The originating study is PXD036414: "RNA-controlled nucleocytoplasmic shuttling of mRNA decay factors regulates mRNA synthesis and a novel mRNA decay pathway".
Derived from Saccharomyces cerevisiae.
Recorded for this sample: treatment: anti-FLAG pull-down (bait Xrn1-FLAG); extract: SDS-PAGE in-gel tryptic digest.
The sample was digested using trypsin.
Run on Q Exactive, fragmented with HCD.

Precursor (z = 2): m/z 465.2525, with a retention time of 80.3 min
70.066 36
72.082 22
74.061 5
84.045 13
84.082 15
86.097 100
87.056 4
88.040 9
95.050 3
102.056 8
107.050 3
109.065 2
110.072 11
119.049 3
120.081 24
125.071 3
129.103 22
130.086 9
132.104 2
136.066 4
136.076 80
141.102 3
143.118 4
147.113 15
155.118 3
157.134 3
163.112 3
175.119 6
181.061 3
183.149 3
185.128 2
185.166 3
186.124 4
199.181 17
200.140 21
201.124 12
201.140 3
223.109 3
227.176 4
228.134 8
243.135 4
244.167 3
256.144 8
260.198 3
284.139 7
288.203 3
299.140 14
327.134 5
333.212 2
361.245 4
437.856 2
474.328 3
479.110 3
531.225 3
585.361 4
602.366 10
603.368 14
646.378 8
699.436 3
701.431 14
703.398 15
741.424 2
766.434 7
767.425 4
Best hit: YYELTIK (prob. 99%)
Mods: none
Elemental formula: C45H68N8O13
Theoretical neutral mass: 928.4906 Da
Intensity explained: 50%
Cleavages seen: 6 of 6
Source protein: Tyrosine--tRNA ligase, cytoplasmic (TYS1, P36421)
Position in protein: 100-106
Measured neutral mass: 928.490 Da
Order taken from the database: none
Peak assignments:
70.066 36 ?
72.082 22 ?
74.061 5 imm. T
84.045 13 imm. E-H2O
84.082 15 imm. K-NH3
86.097 100 imm. L/I
87.056 4 ?
88.040 9 ?
95.050 3 ?
102.056 8 imm. E
107.050 3 ?
109.065 2 ?
110.072 11 ?
119.049 3 ?
120.081 24 ?
125.071 3 ?
129.103 22 y1-H2O
130.086 9 y1-NH3
132.104 2 ?
136.066 4 ?
136.076 80 imm. Y
141.102 3 ?
143.118 4 ?
147.113 15 y1
155.118 3 ?
157.134 3 ?
163.112 3 ?
175.119 6 ?
181.061 3 ?
183.149 3 ?
185.128 2 ?
185.166 3 ?
186.124 4 ?
199.181 17 ?
200.140 21 ?
201.124 12 ?
201.140 3 ?
223.109 3 ?
227.176 4 ?
228.134 8 ?
243.135 4 internal EL
244.167 3 ?
256.144 8 ?
260.198 3 y2
284.139 7 ?
288.203 3 ?
299.140 14 a2
327.134 5 b2
333.212 2 ?
361.245 4 y3
437.856 2 ?
474.328 3 y4
479.110 3 ?
531.225 3 ?
585.361 4 y5-H2O
602.366 10 ?
603.368 14 y5
646.378 8 ?
699.436 3 ?
701.431 14 ?
703.398 15 ?
741.424 2 ?
766.434 7 y6
767.425 4 ?